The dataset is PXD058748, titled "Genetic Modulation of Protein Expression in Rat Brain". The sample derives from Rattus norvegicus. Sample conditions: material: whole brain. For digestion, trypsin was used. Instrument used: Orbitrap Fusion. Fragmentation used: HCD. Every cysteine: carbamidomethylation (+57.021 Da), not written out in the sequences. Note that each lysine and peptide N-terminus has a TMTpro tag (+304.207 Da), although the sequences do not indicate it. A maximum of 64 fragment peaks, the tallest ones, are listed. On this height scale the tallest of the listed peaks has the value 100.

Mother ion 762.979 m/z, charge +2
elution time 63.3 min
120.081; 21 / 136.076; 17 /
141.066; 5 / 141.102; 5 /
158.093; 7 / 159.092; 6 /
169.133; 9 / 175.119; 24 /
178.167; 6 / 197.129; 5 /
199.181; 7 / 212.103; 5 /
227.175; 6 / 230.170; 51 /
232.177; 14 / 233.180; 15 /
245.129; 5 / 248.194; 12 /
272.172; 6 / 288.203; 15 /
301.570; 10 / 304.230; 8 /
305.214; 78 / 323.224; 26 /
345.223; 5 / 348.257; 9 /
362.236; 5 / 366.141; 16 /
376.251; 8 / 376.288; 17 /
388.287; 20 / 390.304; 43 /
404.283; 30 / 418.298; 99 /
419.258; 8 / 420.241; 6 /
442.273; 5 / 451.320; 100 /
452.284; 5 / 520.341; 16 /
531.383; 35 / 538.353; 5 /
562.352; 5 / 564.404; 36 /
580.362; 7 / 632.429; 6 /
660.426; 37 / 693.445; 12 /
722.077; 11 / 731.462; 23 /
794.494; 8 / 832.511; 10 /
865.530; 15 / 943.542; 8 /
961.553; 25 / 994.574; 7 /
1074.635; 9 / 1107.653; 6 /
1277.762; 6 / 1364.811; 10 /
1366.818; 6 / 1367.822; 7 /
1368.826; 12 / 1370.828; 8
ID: LLEATELK
Confidence: 99%
Mods: only the fixed ones; Cleavages seen: 7 of 7; Precursor neutral mass: 1523.943 Da; Order not shown by the fragments: none
Assignments: 305.21 is cleaved tag | 390.30 is a1 | 418.30 is b1 | 451.32 is y1 | 531.38 is b2 | 564.40 is y2 | 632.43 is a3 | 660.43 is b3 | 693.45 is y3 | 731.46 is b4 | 794.49 is y4 | 832.51 is b5 | 865.53 is y5 | 943.54 is b6-H2O | 961.55 is b6 | 994.57 is y6 | 1074.64 is b7 | 1107.65 is y7